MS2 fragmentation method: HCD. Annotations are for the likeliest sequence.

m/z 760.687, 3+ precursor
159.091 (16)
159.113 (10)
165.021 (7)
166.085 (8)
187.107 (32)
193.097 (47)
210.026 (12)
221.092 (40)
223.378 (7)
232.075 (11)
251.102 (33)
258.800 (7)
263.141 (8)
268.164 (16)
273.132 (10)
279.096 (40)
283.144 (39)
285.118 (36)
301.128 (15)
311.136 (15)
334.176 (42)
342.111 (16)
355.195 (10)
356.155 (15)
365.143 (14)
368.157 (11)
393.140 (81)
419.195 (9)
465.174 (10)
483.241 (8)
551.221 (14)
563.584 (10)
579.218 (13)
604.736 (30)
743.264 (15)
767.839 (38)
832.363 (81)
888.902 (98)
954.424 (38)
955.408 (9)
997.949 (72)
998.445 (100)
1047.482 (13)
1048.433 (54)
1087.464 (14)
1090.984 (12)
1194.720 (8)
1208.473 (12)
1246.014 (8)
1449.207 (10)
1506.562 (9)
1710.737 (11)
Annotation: 159.113 a2, 187.107 b2, 268.164 b3-H2O, 285.118 y2, 355.195 b4-H2O, 356.155 y3, 393.140 internal DYN, 767.839 y13(2+), 832.363 y14(2+), 888.902 y15(2+), 954.424 y16(2+), 1047.482 y18(2+), 1090.984 y19(2+)
Sequence: VSVSMIESDYNERVDTVAHE
Match probability: 90%
Modified residues: none | Formula: C95H150N26O37S | Matched intensity: 37% | Cleavages seen: 8 of 19 | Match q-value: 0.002 | Residues whose order the peaks leave open: V3-S4, S8-V17, H19-E20